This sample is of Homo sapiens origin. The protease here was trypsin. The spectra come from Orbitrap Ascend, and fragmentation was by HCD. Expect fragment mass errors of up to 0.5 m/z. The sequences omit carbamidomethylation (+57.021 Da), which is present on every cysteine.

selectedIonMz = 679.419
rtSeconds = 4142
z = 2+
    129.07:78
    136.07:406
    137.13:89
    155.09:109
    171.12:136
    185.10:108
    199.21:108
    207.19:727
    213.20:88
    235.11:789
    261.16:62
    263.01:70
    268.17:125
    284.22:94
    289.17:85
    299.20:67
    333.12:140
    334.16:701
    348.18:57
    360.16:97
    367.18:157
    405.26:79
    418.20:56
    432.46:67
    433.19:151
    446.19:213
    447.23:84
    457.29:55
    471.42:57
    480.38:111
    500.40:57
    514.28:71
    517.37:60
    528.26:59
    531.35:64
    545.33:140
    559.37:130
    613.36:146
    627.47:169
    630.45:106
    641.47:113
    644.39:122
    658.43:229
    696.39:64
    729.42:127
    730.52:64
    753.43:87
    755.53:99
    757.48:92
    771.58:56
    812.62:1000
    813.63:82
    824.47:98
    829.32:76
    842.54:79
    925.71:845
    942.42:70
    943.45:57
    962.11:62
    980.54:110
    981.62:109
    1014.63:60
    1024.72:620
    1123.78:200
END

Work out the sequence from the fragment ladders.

The precursor, m/z 679.419 with charge state 2+, has neutral mass 1356.823 Da.

y series, C-terminal end first, starting from the mass of water plus a proton (19.018):
y ion 155.09: +136.07 = a gap, left open
y ion 268.17: +113.08 = L/I
y ion 367.18: +99.01 = V
y ion 480.38: +113.20 = L/I
y ion 627.47: +147.09 = F
y ion 755.53: +128.06 = K/Q
y ion 812.62: +57.09 = G
y ion 925.71: +113.09 = L/I
y ion 1024.72: +99.01 = V
y ion 1123.78: +99.06 = V
Between the last y ion and the whole peptide (MH+): 234.05 = perhaps A + Y, or F + S, or H + P, or M(+15.99) + S (order unknown)

The b ions, taken from the N-terminus, build up from a proton (1.007):
b2 235.11: +234.10 = perhaps A + Y, or F + S, or H + P, or M(+15.99) + S (order unknown)
b3 334.16: +99.05 = V
b4 433.19: +99.03 = V

These steps get as far as <gap 234.10>VVLG(K/Q)FLVL<gap 136.07>, leaving the gaps open. L is written for L/I.

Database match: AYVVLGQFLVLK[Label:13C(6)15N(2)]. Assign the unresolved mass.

AY accounts for the 234.10 gap (calc. 234.100).
K[Label:13C(6)15N(2)] accounts for the 136.07 gap (calc. 136.109).
Calculated mass 1356.826 Da; observed 1356.823 Da.

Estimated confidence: near certain
Peak assignments:
Imm-Y 136.07
y1 155.09
a2 207.19
b2 235.11
y2 268.17
b3 334.16
y3 367.18
a4 405.26
b4 433.19
y4 480.38
b5-H2O 528.26
y5 627.47
y11++ 644.39
y6 755.53
y7 812.62
y7 M+1 813.63
y8 925.71
y9 1024.72
y10 1123.78